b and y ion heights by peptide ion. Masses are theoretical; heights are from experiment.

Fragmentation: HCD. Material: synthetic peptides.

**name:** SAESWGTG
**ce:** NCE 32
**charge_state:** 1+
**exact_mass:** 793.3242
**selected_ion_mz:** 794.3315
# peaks
mass=159.076;height=999 <b2+>
mass=177.087;height=120 <y2+>
mass=234.108;height=170 <y3+>
mass=288.119;height=729 <b3+>
mass=375.151;height=639 <b4+>
mass=420.188;height=210 <y4+>
mass=561.230;height=130 <b5+>

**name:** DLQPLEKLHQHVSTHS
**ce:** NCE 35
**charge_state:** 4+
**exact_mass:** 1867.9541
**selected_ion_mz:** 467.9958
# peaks
mass=106.050;height=91 <y1+>
mass=229.118;height=376 <b2+>
mass=243.109;height=260 <y2+>
mass=265.632;height=13 <y5++>
mass=334.162;height=143 <y6++>
mass=344.156;height=78 <y3+>
mass=349.177;height=13 <y9+++>
mass=357.177;height=65 <b3+>
mass=391.876;height=13 <y10+++>
mass=398.191;height=52 <y7++>
mass=431.188;height=285 <y4+>
mass=434.890;height=26 <y11+++>
mass=466.720;height=156 <y8++>
mass=472.585;height=104 <y12+++>
mass=504.935;height=999 <y13+++>
mass=509.276;height=13 <b13+++>
mass=523.262;height=143 <y9++>
mass=530.257;height=208 <y5+>
mass=542.958;height=39 <b14+++>
mass=585.316;height=65 <y15+++>
mass=587.310;height=156 <y10++>
mass=588.644;height=13 <b15+++>
mass=651.831;height=221 <y11++>
mass=667.316;height=143 <y6+>
mass=708.373;height=208 <y12++>
mass=756.900;height=52 <y13++>
mass=795.374;height=39 <y7+>
mass=932.433;height=39 <y8+>

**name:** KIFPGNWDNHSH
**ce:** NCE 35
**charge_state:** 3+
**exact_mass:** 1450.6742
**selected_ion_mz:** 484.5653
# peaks
mass=156.077;height=999 <y1+>
mass=190.587;height=32 <y3++>
mass=242.186;height=111 <b2+>
mass=243.109;height=524 <y2+>
mass=247.609;height=79 <y4++>
mass=305.122;height=32 <y5++>
mass=380.168;height=222 <y3+>
mass=389.255;height=286 <b3+>
mass=398.162;height=95 <y6++>
mass=455.184;height=143 <y7++>
mass=483.694;height=111 <y8++>
mass=494.211;height=365 <y4+>
mass=532.221;height=793 <y9++>
mass=543.329;height=111 <b5+>
mass=605.755;height=174 <y10++>
mass=609.238;height=508 <y5+>
mass=657.372;height=159 <b6+>
mass=795.317;height=222 <y6+>
mass=909.360;height=159 <y7+>
mass=966.381;height=254 <y8+>
mass=1063.434;height=127 <y9+>

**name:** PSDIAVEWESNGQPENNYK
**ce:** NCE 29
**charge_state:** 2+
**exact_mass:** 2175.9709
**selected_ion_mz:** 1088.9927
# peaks
mass=185.092;height=50 <b2+>
mass=300.119;height=559 <b3+>
mass=310.176;height=80 <y2+>
mass=413.203;height=290 <b4+>
mass=424.219;height=90 <y3+>
mass=484.240;height=559 <b5+>
mass=538.262;height=140 <y4+>
mass=583.309;height=280 <b6+>
mass=667.305;height=40 <y5+>
mass=712.351;height=270 <b7+>
mass=764.357;height=999 <y6+>
mass=892.416;height=30 <y7+>
mass=898.430;height=110 <b8+>
mass=949.437;height=150 <y8+>
mass=1027.473;height=100 <b9+>
mass=1063.480;height=90 <y9+>
mass=1114.505;height=70 <b10+>
mass=1150.512;height=300 <y10+>
mass=1279.555;height=220 <y11+>
mass=1285.570;height=30 <b12+>
mass=1413.628;height=70 <b13+>
mass=1465.634;height=310 <y12+>
mass=1594.677;height=280 <y13+>
mass=1693.745;height=140 <y14+>
mass=1764.782;height=80 <y15+>

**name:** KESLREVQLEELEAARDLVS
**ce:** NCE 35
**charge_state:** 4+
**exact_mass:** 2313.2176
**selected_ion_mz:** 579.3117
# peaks
mass=106.050;height=669 <y1+>
mass=173.092;height=40 <b3++>
mass=205.118;height=100 <y2+>
mass=258.145;height=40 <b2+>
mass=421.740;height=40 <b7++>
mass=485.769;height=310 <b8++>
mass=542.311;height=330 <b9++>
mass=589.330;height=40 <y5+>
mass=606.833;height=470 <b10++>
mass=657.357;height=120 <y17+++>
mass=660.367;height=250 <y6+>
mass=666.348;height=999 <b17+++>
mass=671.354;height=669 <b11++>
mass=704.043;height=90 <b18+++>
mass=727.896;height=250 <b12++>
mass=731.405;height=290 <y7+>
mass=792.417;height=90 <b13++>
mass=860.447;height=150 <y8+>
mass=970.532;height=110 <b8+>
mass=999.019;height=490 <b17++>
mass=1055.561;height=200 <b18++>

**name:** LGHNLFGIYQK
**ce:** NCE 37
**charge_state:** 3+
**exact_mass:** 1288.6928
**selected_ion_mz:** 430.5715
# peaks
mass=147.113;height=373 <y1+>
mass=171.113;height=111 <b2+>
mass=211.611;height=30 <b4++>
mass=275.171;height=394 <y2+>
mass=308.172;height=565 <b3+>
mass=422.215;height=999 <b4+>
mass=438.235;height=908 <y3+>
mass=535.299;height=363 <b5+>
mass=551.319;height=81 <y4+>
mass=608.340;height=515 <y5+>
mass=682.367;height=30 <b6+>
mass=739.389;height=141 <b7+>
mass=755.409;height=81 <y6+>
mass=868.493;height=20 <y7+>

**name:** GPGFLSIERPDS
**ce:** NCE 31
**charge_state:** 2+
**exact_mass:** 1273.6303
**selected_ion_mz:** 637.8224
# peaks
mass=155.081;height=230 <b2+>
mass=212.103;height=340 <b3+>
mass=318.130;height=90 <y3+>
mass=359.171;height=210 <b4+>
mass=472.255;height=130 <b5+>
mass=474.231;height=120 <y4+>
mass=603.273;height=190 <y5+>
mass=609.312;height=50 <y11++>
mass=716.357;height=250 <y6+>
mass=803.389;height=999 <y7+>
mass=916.473;height=769 <y8+>
mass=1063.542;height=100 <y9+>
mass=1120.563;height=250 <y10+>

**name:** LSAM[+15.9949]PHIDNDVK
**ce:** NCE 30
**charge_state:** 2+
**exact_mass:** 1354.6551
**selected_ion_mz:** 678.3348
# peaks
mass=147.113;height=569 <y1+>
mass=201.123;height=80 <b2+>
mass=246.181;height=619 <y2+>
mass=272.160;height=90 <b3+>
mass=419.196;height=240 <b4+>
mass=469.241;height=210 <y8++>
mass=475.251;height=170 <y4+>
mass=542.758;height=80 <y9++>
mass=555.748;height=60 <b10++>
mass=578.277;height=100 <y10++>
mass=590.278;height=90 <y5+>
mass=621.793;height=300 <y11++>
mass=653.308;height=70 <b6+>
mass=703.362;height=80 <y6+>
mass=840.421;height=60 <y7+>
mass=937.474;height=999 <y8+>
mass=1110.488;height=350 <b10+>
mass=1209.557;height=140 <b11+>

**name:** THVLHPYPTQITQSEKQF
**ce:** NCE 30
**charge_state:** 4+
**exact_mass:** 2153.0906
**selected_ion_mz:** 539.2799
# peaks
mass=166.086;height=869 <y1+>
mass=239.114;height=240 <b2+>
mass=294.145;height=150 <y2+>
mass=294.666;height=40 <b5++>
mass=319.661;height=20 <y5++>
mass=338.182;height=130 <b3+>
mass=343.193;height=50 <b6++>
mass=349.519;height=30 <b9+++>
mass=383.690;height=40 <y6++>
mass=392.205;height=30 <b10+++>
mass=422.240;height=130 <y3+>
mass=424.724;height=220 <b7++>
mass=429.900;height=30 <b11+++>
mass=434.214;height=60 <y7++>
mass=451.266;height=80 <b4+>
mass=463.582;height=270 <b12+++>
mass=506.268;height=20 <b13+++>
mass=523.775;height=390 <b9++>
mass=551.282;height=210 <y4+>
mass=587.804;height=999 <b10++>
mass=638.314;height=360 <y5+>
mass=644.346;height=190 <b11++>
mass=694.870;height=30 <b12++>
mass=766.373;height=200 <y6+>
mass=848.441;height=180 <b7+>
mass=867.421;height=150 <y7+>
mass=1046.542;height=30 <b9+>
mass=1174.600;height=60 <b10+>

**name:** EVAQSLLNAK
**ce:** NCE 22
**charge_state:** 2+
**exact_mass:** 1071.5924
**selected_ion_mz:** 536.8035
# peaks
mass=147.113;height=60 <y1+>
mass=218.150;height=120 <y2+>
mass=229.118;height=410 <b2+>
mass=300.155;height=90 <b3+>
mass=332.193;height=270 <y3+>
mass=387.229;height=210 <y7++>
mass=422.748;height=380 <y8++>
mass=428.214;height=60 <b4+>
mass=445.277;height=360 <y4+>
mass=472.282;height=40 <y9++>
mass=515.246;height=30 <b5+>
mass=558.361;height=240 <y5+>
mass=628.330;height=30 <b6+>
mass=645.393;height=999 <y6+>
mass=741.414;height=20 <b7+>
mass=773.452;height=290 <y7+>
mass=844.489;height=779 <y8+>
mass=855.457;height=10 <b8+>

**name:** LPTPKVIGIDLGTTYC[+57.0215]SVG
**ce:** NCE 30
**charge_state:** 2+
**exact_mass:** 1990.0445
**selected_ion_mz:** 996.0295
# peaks
mass=211.144;height=500 <b2+>
mass=312.192;height=441 <b3+>
mass=422.170;height=573 <y4+>
mass=602.869;height=426 <b12++>
mass=636.408;height=705 <b6+>
mass=703.916;height=220 <b14++>
mass=749.492;height=823 <b7+>
mass=806.513;height=411 <b8+>
mass=919.598;height=999 <b9+>
mass=1034.625;height=838 <b10+>
mass=1147.708;height=646 <b11+>
mass=1204.730;height=529 <b12+>
mass=1305.778;height=426 <b13+>
mass=1406.825;height=529 <b14+>
mass=1569.889;height=206 <b15+>

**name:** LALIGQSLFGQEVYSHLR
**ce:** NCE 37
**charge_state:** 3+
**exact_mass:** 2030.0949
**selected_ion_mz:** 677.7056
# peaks
mass=175.119;height=260 <y1+>
mass=185.128;height=999 <b2+>
mass=288.203;height=130 <y2+>
mass=298.213;height=519 <b3+>
mass=338.182;height=50 <y5++>
mass=425.262;height=140 <y3+>
mass=512.294;height=340 <y4+>
mass=544.778;height=50 <y9++>
mass=618.312;height=110 <y10++>
mass=674.854;height=30 <y11++>
mass=675.357;height=609 <y5+>
mass=718.370;height=40 <y12++>
mass=774.426;height=390 <y6+>
mass=810.910;height=50 <y14++>
mass=903.468;height=380 <y7+>
mass=959.513;height=50 <y17++>
mass=1031.527;height=140 <y8+>
mass=1088.548;height=859 <y9+>
mass=1235.617;height=649 <y10+>
mass=1257.684;height=20 <b12+>
mass=1348.701;height=130 <y11+>
mass=1435.733;height=120 <y12+>
mass=1620.813;height=40 <y14+>

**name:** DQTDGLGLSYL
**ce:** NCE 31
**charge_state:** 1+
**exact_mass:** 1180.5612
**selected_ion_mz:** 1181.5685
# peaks
mass=244.093;height=999 <b2+>
mass=295.165;height=458 <y2+>
mass=345.140;height=531 <b3+>
mass=382.197;height=239 <y3+>
mass=460.167;height=312 <b4+>
mass=517.189;height=583 <b5+>
mass=630.273;height=635 <b6+>
mass=687.294;height=718 <b7+>
mass=800.378;height=468 <b8+>